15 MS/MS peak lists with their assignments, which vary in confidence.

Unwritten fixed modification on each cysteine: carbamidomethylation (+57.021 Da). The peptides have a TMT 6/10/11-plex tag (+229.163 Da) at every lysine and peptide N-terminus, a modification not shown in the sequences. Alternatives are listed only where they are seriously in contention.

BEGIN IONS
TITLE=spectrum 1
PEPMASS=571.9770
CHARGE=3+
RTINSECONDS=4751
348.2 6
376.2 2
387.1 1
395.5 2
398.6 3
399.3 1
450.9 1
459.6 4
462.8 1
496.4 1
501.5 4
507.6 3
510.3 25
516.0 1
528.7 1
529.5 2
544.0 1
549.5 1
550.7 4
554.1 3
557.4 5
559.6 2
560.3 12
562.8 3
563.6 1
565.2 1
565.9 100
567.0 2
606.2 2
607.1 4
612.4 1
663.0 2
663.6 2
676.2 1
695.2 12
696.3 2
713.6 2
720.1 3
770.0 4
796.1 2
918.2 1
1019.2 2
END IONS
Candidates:
- LGFEGGQTPFYIR, 90%
Modifications: only the fixed ones
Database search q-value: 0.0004
Assigned peaks: y5 = 695.2; y5^2 = 348.2; y6 = 796.1; y6^2 = 398.6; b7^2 = 459.6; b8^2 = 510.3; b12^2 = 770.0; p-H2O^3 = 565.9; y5 M+1 = 696.3

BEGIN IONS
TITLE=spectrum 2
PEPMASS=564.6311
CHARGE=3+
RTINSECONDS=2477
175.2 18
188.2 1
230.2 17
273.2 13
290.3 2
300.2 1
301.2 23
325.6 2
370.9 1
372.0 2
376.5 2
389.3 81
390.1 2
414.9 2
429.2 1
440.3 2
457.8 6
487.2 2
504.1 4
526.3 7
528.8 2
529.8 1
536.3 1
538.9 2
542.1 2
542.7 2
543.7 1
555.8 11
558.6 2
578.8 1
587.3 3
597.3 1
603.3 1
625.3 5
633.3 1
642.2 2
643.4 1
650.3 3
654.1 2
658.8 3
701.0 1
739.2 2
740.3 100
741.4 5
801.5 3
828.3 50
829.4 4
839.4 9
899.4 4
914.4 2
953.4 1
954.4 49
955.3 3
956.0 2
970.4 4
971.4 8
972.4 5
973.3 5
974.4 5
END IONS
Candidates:
- QQEADIQNCK, 90%
Modifications: only the fixed ones
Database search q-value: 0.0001
Assigned peaks: y3 = 650.3; b5 = 801.5; b6^2 = 457.8; a3 = 587.3

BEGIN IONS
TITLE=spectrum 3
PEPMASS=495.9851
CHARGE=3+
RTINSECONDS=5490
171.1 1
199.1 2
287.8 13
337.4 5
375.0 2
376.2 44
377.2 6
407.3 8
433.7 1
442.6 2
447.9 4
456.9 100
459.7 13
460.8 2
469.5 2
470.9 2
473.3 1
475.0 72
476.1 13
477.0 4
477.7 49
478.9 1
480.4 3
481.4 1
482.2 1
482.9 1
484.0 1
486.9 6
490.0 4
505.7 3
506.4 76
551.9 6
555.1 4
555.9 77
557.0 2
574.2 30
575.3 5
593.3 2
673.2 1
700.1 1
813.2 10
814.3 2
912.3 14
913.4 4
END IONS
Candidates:
- ALNGDLVVVK, 99%
Modifications: only the fixed ones
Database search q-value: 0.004
Assigned peaks: y1 = 376.2; y2 = 475.0; y3 = 574.2; y3^2 = 287.8; b5 = 700.1; b6 = 813.2; b6^2 = 407.3; b7 = 912.3; b7^2 = 456.9; b8^2 = 506.4; b9^2 = 555.9; p-H2O^3 = 490.0; y1 M+1 = 377.2; y2 M+1 = 476.1; y3 M+1 = 575.3; b6 M+1 = 814.3; b7 M+1 = 913.4

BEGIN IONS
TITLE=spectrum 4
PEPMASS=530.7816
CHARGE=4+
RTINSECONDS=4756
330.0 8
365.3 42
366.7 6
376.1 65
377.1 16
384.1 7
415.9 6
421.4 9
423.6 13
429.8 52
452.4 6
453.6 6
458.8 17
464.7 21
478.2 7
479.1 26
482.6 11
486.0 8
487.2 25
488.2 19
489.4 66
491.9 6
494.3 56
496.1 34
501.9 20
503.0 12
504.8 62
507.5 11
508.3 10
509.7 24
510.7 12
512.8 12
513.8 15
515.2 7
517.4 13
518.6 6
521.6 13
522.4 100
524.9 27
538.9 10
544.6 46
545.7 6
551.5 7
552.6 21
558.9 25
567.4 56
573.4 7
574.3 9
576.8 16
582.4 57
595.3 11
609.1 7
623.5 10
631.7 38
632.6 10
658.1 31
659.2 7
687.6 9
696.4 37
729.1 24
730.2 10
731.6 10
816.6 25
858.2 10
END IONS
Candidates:
- LTDVAEECQNNQLK, 99%
Modifications: only the fixed ones
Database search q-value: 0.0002
Assigned peaks: y1 = 376.1; y2 = 489.4; y6^2 = 487.2; y7^2 = 567.4; y8^2 = 631.7; y9^2 = 696.4; b4 = 658.1; b5 = 729.1; b6 = 858.2; b7^2 = 494.3; b8^2 = 574.3; y1 M+1 = 377.1; b4 M+1 = 659.2; b5 M+1 = 730.2

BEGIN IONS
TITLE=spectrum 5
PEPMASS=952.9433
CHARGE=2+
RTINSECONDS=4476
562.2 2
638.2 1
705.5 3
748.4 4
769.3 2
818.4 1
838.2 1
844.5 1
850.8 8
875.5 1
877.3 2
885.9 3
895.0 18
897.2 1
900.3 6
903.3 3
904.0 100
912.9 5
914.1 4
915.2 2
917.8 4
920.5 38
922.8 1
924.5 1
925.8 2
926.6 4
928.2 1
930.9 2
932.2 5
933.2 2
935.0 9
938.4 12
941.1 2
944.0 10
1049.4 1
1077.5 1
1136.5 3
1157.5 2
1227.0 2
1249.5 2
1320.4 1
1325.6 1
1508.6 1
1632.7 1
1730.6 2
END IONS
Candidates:
- S[Phospho]TSALSTAESVGQSDR, 70%
- STS[Phospho]ALSTAESVGQSDR, 15%
- ST[Phospho]SALSTAESVGQSDR, 15%
The site of the modification is ambiguous.
Assigned peaks under the best match: y5 = 562.2; y7 = 748.4; y11 = 1136.5; b5 = 769.3; b9 = 1157.5; b4-H2O = 638.2; b11-H2O = 1325.6; b15-H3PO4 = 1632.7; p-H3PO4^2 = 904.0; p-H2O^2 = 944.0

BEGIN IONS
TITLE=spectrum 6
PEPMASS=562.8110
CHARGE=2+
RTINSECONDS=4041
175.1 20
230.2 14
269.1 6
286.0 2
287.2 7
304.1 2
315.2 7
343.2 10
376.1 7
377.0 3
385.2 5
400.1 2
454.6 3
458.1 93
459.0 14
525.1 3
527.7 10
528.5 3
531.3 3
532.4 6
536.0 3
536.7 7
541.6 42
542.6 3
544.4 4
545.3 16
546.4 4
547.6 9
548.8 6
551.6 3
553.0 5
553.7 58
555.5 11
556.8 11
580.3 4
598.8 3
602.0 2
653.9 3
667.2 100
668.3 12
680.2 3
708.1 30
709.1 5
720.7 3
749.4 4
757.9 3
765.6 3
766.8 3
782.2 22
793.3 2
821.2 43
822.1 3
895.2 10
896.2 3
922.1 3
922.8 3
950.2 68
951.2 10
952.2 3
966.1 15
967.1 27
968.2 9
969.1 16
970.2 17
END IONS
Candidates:
- IDSYIER, 99%
Modifications: only the fixed ones
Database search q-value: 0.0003
Assigned peaks: y1 = 175.1; y2 = 304.1; y4 = 580.3; y5 = 667.2; y6 = 782.2; b1 = 343.2; b2 = 458.1; b3 = 545.3; b4 = 708.1; b5 = 821.2; b6 = 950.2; y2-H2O = 286.0; y3-NH3 = 400.1; a1 = 315.2; a4 = 680.2; a5 = 793.3; p-H2O^2 = 553.7; b2 M+1 = 459.0; b3 M+1 = 546.4; y5 M+1 = 668.3; b4 M+1 = 709.1; b5 M+1 = 822.1; b6 M+1 = 951.2

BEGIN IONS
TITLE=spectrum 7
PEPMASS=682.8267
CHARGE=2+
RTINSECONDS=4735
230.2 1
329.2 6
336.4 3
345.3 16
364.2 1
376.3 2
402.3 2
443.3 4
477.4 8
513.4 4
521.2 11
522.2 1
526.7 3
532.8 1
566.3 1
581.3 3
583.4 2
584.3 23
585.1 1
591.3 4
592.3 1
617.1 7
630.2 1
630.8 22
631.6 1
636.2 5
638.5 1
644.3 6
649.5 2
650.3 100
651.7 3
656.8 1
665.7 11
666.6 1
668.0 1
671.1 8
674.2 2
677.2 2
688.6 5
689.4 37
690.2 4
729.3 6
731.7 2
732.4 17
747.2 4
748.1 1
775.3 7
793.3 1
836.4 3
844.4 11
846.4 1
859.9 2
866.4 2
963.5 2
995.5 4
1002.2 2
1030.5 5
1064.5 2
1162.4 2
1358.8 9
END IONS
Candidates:
- GDVIDDWCR, 90%
Modifications: only the fixed ones
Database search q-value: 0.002
Assigned peaks: y3 = 521.2; y4 = 636.2; y5^2 = 376.3; y7 = 963.5; b2 = 402.3; b5 = 729.3; b6 = 844.4; b7 = 1030.5; y6-H2O = 846.4; y3 M+1 = 522.2

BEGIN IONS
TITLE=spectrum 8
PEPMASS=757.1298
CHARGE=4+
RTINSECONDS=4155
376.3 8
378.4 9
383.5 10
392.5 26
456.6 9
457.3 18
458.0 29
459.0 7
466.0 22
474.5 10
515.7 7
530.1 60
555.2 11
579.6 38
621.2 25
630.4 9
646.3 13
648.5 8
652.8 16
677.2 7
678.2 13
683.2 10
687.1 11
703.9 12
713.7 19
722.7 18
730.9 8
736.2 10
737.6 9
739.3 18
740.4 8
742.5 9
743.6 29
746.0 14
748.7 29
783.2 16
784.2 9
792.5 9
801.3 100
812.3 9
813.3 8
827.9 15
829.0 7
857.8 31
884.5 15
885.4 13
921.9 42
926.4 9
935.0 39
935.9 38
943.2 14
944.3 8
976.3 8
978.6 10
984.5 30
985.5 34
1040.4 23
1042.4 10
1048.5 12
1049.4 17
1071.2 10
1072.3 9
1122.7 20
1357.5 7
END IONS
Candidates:
- EVTSHFQVTLNDIQLQMEQHNER, 99%
Modifications: only the fixed ones
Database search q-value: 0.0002
Assigned peaks: y4 = 555.2; y5 = 683.2; y6 = 812.3; y11^2 = 713.7; y13^2 = 827.9; y14^2 = 884.5; y15^2 = 935.0; y16^2 = 984.5; y17^2 = 1048.5; y18^3 = 748.7; b4 = 646.3; b5^2 = 392.5; b6^2 = 466.0; b7^2 = 530.1; b8^2 = 579.6; b11^2 = 743.6; b12^2 = 801.3; b13^2 = 857.8; b14^2 = 921.9; b16^2 = 1042.4

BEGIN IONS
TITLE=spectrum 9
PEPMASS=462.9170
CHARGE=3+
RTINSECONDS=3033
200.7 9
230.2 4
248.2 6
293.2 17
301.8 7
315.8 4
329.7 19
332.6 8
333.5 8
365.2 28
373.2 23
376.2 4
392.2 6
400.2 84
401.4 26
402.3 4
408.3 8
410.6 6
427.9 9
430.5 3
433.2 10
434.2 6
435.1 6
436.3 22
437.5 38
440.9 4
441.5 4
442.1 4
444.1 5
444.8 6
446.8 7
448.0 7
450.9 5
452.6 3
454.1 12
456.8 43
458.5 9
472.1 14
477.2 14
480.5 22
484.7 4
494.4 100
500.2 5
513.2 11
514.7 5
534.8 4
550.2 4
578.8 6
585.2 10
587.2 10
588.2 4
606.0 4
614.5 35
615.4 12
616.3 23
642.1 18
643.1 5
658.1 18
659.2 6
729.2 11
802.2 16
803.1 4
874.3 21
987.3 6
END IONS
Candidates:
- NQLCEIPQR, 98%
Modifications: only the fixed ones
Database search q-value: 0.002
Assigned peaks: y3 = 400.2; y3^2 = 200.7; y4 = 513.2; y5 = 642.1; y6 = 802.2; y7^2 = 458.5; b2 = 472.1; b3 = 585.2; b3^2 = 293.2; b4^2 = 373.2; b5 = 874.3; b5^2 = 437.5; b6 = 987.3; b6^2 = 494.4; b2-H2O = 454.1; a2 = 444.1; p-H2O^3 = 456.8; y3 M+1 = 401.4; y5 M+1 = 643.1; y6 M+1 = 803.1

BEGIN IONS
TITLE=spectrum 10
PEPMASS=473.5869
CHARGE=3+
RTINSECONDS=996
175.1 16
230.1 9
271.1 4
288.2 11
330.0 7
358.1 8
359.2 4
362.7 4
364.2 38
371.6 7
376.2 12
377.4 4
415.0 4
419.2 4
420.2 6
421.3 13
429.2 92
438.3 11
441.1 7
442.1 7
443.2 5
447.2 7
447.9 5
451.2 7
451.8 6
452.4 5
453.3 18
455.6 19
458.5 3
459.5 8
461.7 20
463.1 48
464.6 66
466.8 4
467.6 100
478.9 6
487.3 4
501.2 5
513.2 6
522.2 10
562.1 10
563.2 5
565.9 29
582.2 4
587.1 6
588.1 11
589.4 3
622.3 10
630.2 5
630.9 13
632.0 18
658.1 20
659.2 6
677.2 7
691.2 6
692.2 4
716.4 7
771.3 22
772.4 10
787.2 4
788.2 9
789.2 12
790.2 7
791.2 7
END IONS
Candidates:
- HQSCDVSK, 95%
Modifications: only the fixed ones
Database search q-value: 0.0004
Assigned peaks: y1 = 376.2; y2 = 463.1; y3 = 562.1; y4 = 677.2; y5^2 = 419.2; b3 = 582.2; b4^2 = 371.6; b5^2 = 429.2; b7^2 = 522.2; y1-H2O = 358.1; p-H2O^3 = 467.6; y1 M+1 = 377.4

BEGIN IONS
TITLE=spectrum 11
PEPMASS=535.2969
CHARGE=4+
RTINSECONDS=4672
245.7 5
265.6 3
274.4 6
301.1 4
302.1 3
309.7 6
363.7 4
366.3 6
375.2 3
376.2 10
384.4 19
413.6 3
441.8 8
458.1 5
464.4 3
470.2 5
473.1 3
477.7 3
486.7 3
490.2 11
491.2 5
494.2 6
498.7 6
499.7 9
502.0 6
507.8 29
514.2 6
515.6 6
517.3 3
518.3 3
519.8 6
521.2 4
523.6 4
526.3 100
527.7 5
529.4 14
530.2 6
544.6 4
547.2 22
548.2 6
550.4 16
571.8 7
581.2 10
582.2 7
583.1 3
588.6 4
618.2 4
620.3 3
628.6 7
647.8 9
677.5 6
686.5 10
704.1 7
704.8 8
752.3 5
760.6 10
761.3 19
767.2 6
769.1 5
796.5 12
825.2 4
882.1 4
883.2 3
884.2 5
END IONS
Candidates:
- TYSWDNAQVILAGNK, 99%
Modifications: only the fixed ones
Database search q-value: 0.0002
Assigned peaks: y1 = 376.2; y2 = 490.2; y3 = 547.2; y4 = 618.2; y11^2 = 686.5; b2 = 494.2; b3 = 581.2; b4 = 767.2; b4^2 = 384.4; b9^2 = 647.8; b11^2 = 761.3; b12^2 = 796.5; y2 M+1 = 491.2; y3 M+1 = 548.2

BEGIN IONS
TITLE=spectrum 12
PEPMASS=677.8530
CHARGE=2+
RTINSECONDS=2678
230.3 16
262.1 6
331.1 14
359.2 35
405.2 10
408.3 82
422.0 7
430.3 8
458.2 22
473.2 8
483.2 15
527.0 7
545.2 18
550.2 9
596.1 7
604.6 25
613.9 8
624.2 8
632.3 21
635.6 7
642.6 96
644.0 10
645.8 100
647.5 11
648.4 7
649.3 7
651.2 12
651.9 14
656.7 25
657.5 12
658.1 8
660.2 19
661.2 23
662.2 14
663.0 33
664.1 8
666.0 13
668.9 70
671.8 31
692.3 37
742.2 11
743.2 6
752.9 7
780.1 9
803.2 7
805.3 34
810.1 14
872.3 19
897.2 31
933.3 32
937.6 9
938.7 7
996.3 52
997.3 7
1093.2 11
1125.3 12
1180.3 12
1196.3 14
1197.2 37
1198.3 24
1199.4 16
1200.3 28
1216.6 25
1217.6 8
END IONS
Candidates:
- EVSFIQCSR, 99%
Modifications: only the fixed ones
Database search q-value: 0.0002
Assigned peaks: y2 = 262.1; y3 = 422.0; y4 = 550.2; y5 = 663.0; y6 = 810.1; y7 = 897.2; y8 = 996.3; b1 = 359.2; b2 = 458.2; b3 = 545.2; b4 = 692.3; b5 = 805.3; b6 = 933.3; b7 = 1093.2; b8 = 1180.3; b3-H2O = 527.0; a1 = 331.1; a2 = 430.3; p-H2O^2 = 668.9; y5 M+1 = 664.1; y8 M+1 = 997.3

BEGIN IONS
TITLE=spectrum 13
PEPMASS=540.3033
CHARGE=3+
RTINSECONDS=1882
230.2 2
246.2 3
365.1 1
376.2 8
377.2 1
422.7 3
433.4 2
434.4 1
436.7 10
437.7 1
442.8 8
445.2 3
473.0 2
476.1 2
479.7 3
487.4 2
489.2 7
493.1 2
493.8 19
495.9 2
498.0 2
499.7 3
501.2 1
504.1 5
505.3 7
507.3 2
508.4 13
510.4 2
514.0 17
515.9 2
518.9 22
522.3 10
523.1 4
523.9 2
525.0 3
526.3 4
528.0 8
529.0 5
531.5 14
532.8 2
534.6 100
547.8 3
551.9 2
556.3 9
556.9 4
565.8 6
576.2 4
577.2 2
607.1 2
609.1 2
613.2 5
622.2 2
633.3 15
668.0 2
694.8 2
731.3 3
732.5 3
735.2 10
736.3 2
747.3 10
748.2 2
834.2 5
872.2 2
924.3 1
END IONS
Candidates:
- YDVQHNGSLK, 99%
Modifications: only the fixed ones
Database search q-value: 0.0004
Assigned peaks: y1 = 376.2; y2 = 489.2; y3 = 576.2; y4 = 633.3; y5 = 747.3; y6^2 = 442.8; y8^2 = 556.3; b4 = 735.2; b5^2 = 436.7; b6^2 = 493.8; b7^2 = 522.3; b8^2 = 565.8; b9^2 = 622.2; p-H2O^3 = 534.6; y1 M+1 = 377.2; y3 M+1 = 577.2; b4 M+1 = 736.3; y5 M+1 = 748.2

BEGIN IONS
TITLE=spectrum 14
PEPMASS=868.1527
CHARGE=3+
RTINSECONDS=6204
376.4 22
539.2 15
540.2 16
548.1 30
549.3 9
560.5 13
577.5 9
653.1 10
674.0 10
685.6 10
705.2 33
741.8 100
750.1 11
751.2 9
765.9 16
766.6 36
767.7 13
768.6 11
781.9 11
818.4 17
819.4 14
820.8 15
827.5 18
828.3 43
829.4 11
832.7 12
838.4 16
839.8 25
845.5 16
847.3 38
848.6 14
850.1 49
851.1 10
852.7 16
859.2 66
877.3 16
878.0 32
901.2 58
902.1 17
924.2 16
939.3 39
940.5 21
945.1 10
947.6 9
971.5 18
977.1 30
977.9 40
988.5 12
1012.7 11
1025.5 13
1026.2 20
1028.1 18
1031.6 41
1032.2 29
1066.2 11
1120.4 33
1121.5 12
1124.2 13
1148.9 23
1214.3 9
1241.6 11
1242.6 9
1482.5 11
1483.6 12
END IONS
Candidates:
- ILVTVVDVNDNAPVFTQPIYR, 90%
Modifications: only the fixed ones
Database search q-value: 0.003
Assigned peaks: y4 = 548.1; y9 = 1120.4; b12^2 = 741.8; b17^2 = 1028.1; b19-H2O^2 = 1124.2; y4 M+1 = 549.3; y9 M+1 = 1121.5

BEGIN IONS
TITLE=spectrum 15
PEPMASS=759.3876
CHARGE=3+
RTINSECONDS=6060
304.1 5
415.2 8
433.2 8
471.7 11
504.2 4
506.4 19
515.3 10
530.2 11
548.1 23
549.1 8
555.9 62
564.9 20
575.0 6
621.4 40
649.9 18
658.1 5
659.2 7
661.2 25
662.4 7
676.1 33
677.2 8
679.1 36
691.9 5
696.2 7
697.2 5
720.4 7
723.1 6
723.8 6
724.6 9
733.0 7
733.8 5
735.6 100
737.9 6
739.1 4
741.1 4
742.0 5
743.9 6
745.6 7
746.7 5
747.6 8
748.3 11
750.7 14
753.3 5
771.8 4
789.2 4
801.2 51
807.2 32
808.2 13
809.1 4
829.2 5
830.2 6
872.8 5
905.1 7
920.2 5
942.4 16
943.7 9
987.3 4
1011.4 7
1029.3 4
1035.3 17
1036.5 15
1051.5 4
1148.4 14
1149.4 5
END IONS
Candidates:
- QTAMPAISVLDLMQDEER, 99%
Modifications: only the fixed ones
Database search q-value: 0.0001
Assigned peaks: y2 = 304.1; y3 = 433.2; y4 = 548.1; y5 = 676.1; y6 = 807.2; y8 = 1035.3; y9 = 1148.4; y12^2 = 724.6; b3 = 530.2; b4 = 661.2; b7 = 942.4; b7^2 = 471.7; b8^2 = 515.3; b9^2 = 564.9; b10^2 = 621.4; b11^2 = 679.1; b12^2 = 735.6; b13^2 = 801.2; b17^2 = 1051.5; y5-H2O = 658.1; y6-H2O = 789.2; y13-H2O^2 = 750.7; b9-H2O^2 = 555.9; y3-H2O or b6^2 = 415.2; y4 M+1 = 549.1; b4 M+1 = 662.4; y5 M+1 = 677.2; y9 M+1 = 1149.4

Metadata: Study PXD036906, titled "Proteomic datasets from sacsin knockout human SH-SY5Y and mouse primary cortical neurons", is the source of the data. Sample source (organism): Mus musculus. Cleaved with trypsin. Fragmented by CID. Fragment m/z values are accurate only to about 0.5.